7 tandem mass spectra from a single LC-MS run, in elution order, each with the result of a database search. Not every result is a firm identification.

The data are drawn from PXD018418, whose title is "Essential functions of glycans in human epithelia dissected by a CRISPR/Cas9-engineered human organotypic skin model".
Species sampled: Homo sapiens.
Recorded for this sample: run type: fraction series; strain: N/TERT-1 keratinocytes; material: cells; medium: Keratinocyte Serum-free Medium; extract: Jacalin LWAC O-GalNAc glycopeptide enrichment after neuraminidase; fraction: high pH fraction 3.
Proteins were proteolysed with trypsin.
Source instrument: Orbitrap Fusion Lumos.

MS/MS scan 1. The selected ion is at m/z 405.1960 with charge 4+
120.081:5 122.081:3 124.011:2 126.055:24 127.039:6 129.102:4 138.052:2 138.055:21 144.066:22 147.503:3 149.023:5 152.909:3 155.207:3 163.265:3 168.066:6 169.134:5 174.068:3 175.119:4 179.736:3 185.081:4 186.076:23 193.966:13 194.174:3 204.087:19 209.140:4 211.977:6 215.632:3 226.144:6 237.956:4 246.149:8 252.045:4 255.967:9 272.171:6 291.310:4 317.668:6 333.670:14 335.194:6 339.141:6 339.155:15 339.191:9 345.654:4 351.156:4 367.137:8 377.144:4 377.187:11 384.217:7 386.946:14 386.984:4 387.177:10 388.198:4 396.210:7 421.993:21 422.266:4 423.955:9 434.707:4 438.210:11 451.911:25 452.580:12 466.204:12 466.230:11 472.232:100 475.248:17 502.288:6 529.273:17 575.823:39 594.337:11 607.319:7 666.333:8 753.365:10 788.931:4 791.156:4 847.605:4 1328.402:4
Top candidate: GGDHVPVS(O-HexNAc1)HEQPR
Est. probability: 90%
Measured neutral mass: 1616.755 Da
Ion assignments:
| m/z | ion |
|---|---|
| 175.12 | y1 |
| 272.17 | y2 |
| 529.27 | y4 |
| 666.33 | y5 |
| 333.67 | y5(2+) |
| 753.37 | y6 |
| 377.19 | y6(2+) |
| 475.25 | y8(2+) |
| 367.14 | b4 |
| 466.20 | b5 |
| 339.16 | b10(3+) |
| 434.71 | b9-H2O(2+) |
| 339.14 | a4 |
| 438.21 | a5 |
| 138.06 | HexNAc fragment |
| 144.07 | HexNAc fragment |
| 168.07 | HexNAc-2H2O |
| 186.08 | HexNAc-H2O |
| 204.09 | HexNAc |
| 472.23 | Y0(3+) |

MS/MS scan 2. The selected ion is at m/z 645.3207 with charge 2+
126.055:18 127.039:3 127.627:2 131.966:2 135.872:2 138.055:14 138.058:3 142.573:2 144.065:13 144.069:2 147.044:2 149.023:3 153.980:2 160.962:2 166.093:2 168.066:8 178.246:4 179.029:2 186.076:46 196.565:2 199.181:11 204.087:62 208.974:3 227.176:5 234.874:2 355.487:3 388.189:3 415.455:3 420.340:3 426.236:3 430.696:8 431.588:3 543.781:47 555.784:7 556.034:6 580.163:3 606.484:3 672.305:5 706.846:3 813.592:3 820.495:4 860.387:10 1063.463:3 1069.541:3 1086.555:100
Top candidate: no reliable match
Measured neutral mass: 1288.627 Da

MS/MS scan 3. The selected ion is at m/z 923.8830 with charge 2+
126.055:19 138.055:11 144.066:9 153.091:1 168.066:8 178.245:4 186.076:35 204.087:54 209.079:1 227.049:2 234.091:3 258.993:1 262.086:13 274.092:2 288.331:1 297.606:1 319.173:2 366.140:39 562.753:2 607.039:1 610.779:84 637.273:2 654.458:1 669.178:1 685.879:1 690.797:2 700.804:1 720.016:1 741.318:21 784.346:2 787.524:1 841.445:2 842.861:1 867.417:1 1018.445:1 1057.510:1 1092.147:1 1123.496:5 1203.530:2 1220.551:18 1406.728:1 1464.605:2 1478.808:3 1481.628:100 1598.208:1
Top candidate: TC(cam)PPNQFSC(cam)ASGR + O-linked sugar of composition HexNAc1Hex1 (+365.132 Da) (site open)
Est. probability: 90%
Measured neutral mass: 1845.751 Da
Ion assignments:
| m/z | ion |
|---|---|
| 319.17 | y3 |
| 637.27 | y6 |
| 784.35 | y7 |
| 1123.50 | y10 |
| 1220.55 | y11 |
| 610.78 | y11(2+) |
| 690.80 | y12(2+) |
| 262.09 | b2 |
| 1203.53 | y11-NH3 |
| 234.09 | a2 |
| 138.06 | HexNAc fragment |
| 144.07 | HexNAc fragment |
| 168.07 | HexNAc-2H2O |
| 186.08 | HexNAc-H2O |
| 204.09 | HexNAc |
| 366.14 | HexHexNAc |
| 741.32 | Y0(2+) |
| 842.86 | Y1(2+) |
| 1481.63 | Y0 |

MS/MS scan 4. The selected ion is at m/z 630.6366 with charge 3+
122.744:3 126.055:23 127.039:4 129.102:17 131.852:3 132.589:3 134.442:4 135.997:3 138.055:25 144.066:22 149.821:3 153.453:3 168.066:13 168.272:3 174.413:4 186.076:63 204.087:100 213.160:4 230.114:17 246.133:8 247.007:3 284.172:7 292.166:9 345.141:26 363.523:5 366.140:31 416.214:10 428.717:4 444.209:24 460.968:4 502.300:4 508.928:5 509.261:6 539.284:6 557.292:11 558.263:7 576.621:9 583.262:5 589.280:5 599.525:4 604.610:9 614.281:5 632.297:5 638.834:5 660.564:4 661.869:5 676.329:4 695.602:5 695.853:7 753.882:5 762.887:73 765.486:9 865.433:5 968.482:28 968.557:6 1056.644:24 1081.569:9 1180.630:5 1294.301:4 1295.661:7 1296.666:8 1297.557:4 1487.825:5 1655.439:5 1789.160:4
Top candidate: none found
Measured neutral mass: 1888.888 Da

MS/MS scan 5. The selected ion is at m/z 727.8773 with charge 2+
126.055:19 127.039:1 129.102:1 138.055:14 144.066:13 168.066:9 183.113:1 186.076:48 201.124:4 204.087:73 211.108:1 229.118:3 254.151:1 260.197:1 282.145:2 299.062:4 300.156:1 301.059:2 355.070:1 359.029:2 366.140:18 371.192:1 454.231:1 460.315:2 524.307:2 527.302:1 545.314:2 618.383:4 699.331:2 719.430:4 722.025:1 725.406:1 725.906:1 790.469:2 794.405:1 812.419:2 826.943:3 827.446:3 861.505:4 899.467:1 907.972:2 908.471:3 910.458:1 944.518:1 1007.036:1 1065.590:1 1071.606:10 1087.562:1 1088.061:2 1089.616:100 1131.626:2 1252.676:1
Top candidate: EVAATGTSILK + O-linked sugar of composition HexNAc1Hex1 (+365.132 Da) (site open)
Est. probability: 90%
Measured neutral mass: 1453.740 Da
Ion assignments:
| m/z | ion |
|---|---|
| 260.20 | y2 |
| 460.32 | y4 |
| 618.38 | y6 |
| 719.43 | y7 |
| 790.47 | y8 |
| 861.51 | y9 |
| 229.12 | b2 |
| 300.16 | b3 |
| 371.19 | b4 |
| 129.10 | y1-H2O |
| 211.11 | b2-H2O |
| 282.15 | b3-H2O |
| 454.23 | b5-H2O |
| 699.33 | b8-H2O |
| 812.42 | b9-H2O |
| 201.12 | a2 |
| 138.06 | HexNAc fragment |
| 144.07 | HexNAc fragment |
| 168.07 | HexNAc-2H2O |
| 186.08 | HexNAc-H2O |
| 204.09 | HexNAc |
| 366.14 | HexHexNAc |
| 545.31 | Y0(2+) |
| 1089.62 | Y0 |

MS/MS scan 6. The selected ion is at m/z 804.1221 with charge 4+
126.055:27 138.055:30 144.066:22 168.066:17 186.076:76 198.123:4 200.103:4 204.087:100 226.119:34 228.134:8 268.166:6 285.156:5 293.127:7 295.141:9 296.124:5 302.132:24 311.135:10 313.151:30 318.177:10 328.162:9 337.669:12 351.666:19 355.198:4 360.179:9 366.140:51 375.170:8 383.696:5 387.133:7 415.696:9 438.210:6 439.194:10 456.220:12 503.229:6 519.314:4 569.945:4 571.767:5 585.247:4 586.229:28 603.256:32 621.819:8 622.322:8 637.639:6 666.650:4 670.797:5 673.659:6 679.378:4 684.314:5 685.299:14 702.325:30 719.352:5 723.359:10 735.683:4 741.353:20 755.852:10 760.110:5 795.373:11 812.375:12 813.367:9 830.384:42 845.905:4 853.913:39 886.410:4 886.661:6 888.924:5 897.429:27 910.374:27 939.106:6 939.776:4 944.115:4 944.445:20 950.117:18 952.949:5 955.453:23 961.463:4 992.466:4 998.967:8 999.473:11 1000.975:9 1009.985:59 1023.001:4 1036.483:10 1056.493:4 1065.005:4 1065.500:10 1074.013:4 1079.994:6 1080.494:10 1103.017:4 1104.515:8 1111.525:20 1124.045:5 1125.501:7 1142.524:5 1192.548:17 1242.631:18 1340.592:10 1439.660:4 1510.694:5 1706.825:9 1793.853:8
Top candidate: QAQQM(ox)VQPQSPVAVSQSKPGC(cam)YDNGK + O-linked sugar of composition HexNAc1Hex1 (+365.132 Da) (site open)
Est. probability: 90%
Measured neutral mass: 3212.459 Da
Ion assignments:
| m/z | ion |
|---|---|
| 318.18 | y3 |
| 910.37 | y8 |
| 1125.50 | y10 |
| 1340.59 | y12 |
| 670.80 | y12(2+) |
| 1439.66 | y13 |
| 1510.69 | y14 |
| 755.85 | y14(2+) |
| 1706.83 | y16 |
| 853.91 | y16(2+) |
| 1793.85 | y17 |
| 897.43 | y17(2+) |
| 961.46 | y18(2+) |
| 1009.99 | y19(2+) |
| 673.66 | y19(3+) |
| 1074.01 | y20(2+) |
| 200.10 | b2 |
| 328.16 | b3 |
| 456.22 | b4 |
| 603.26 | b5 |
| 702.33 | b6 |
| 830.38 | b7 |
| 1142.52 | b10 |
| 888.92 | y17-NH3(2+) |
| 952.95 | y18-NH3(2+) |
| 1000.98 | y19-H2O(2+) |
| 1065.01 | y20-H2O(2+) |
| 1065.50 | y20-NH3(2+) |
| 311.14 | b3-NH3 |
| 438.21 | b4-H2O |
| 439.19 | b4-NH3 |
| 585.25 | b5-H2O |
| 586.23 | b5-NH3 |
| 684.31 | b6-H2O |
| 685.30 | b6-NH3 |
| 812.38 | b7-H2O |
| 138.06 | HexNAc fragment |
| 144.07 | HexNAc fragment |
| 168.07 | HexNAc-2H2O |
| 186.08 | HexNAc-H2O |
| 204.09 | HexNAc |
| 366.14 | HexHexNAc |
| 950.12 | Y0(3+) |
| 198.12 | int(QP-CO) |
| 226.12 | int(QP) |
| 228.13 | int(VQ) |
| 268.17 | int(PVA) |
| 295.14 | int(PQS-H2O) |
| 313.15 | int(PQS) |
| 355.20 | int(SPVA) |
| 375.17 | int(QM(ox)V) |
| 503.23 | int(QQM(ox)V) |

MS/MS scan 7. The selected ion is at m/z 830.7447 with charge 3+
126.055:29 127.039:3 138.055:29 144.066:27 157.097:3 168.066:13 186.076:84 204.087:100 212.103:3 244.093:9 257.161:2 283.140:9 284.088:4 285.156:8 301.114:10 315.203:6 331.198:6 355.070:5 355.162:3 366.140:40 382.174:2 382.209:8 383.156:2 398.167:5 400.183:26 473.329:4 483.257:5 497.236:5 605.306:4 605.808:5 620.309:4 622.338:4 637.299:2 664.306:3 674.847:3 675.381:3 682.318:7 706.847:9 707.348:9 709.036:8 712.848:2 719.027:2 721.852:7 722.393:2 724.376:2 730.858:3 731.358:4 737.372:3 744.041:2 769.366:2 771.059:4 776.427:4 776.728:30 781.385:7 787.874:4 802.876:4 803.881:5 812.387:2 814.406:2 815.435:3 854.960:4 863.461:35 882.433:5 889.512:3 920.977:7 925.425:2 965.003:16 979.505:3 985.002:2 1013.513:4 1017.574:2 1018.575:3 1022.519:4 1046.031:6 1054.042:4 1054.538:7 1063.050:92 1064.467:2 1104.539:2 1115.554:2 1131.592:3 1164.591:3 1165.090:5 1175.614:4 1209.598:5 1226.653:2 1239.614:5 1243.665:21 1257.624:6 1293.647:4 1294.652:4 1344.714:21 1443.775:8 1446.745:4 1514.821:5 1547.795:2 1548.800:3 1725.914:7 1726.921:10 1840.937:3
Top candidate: VGQDPNAVTPEQLTTSRPSK and O-linked sugar of composition HexNAc1Hex1 (+365.132 Da), position not fixed by the fragments
Est. probability: 90%
Measured neutral mass: 2489.212 Da
Ion assignments:
| m/z | ion |
|---|---|
| 331.20 | y3 |
| 675.38 | y6 |
| 776.43 | y7 |
| 889.51 | y8 |
| 1017.57 | y9 |
| 1243.67 | y11 |
| 622.34 | y11(2+) |
| 1344.71 | y12 |
| 1443.78 | y13 |
| 722.39 | y13(2+) |
| 1514.82 | y14 |
| 1725.91 | y16 |
| 863.46 | y16(2+) |
| 1840.94 | y17 |
| 920.98 | y17(2+) |
| 985.00 | y18(2+) |
| 1013.51 | y19(2+) |
| 157.10 | b2 |
| 285.16 | b3 |
| 400.18 | b4 |
| 497.24 | b5 |
| 682.32 | b7 |
| 781.39 | b8 |
| 882.43 | b9 |
| 382.17 | b4-H2O |
| 383.16 | b4-NH3 |
| 664.31 | b7-H2O |
| 257.16 | a3 |
| 138.06 | HexNAc fragment |
| 144.07 | HexNAc fragment |
| 168.07 | HexNAc-2H2O |
| 186.08 | HexNAc-H2O |
| 204.09 | HexNAc |
| 366.14 | HexHexNAc |
| 709.04 | Y0(3+) |
| 776.73 | Y1(3+) |
| 1063.05 | Y0(2+) |
| 1164.59 | Y1(2+) |
| 212.10 | int(PN) |
| 244.09 | int(QD) |
| 283.14 | int(PNA) |
| 301.11 | int(GQD) |
| 355.16 | int(PEQ) |
| 382.21 | int(PNAV) |
| 398.17 | int(GQDP) |
| 483.26 | int(PNAVT) |
| 1165.09 | Y1(2+) isotope |
| 1726.92 | y16 isotope |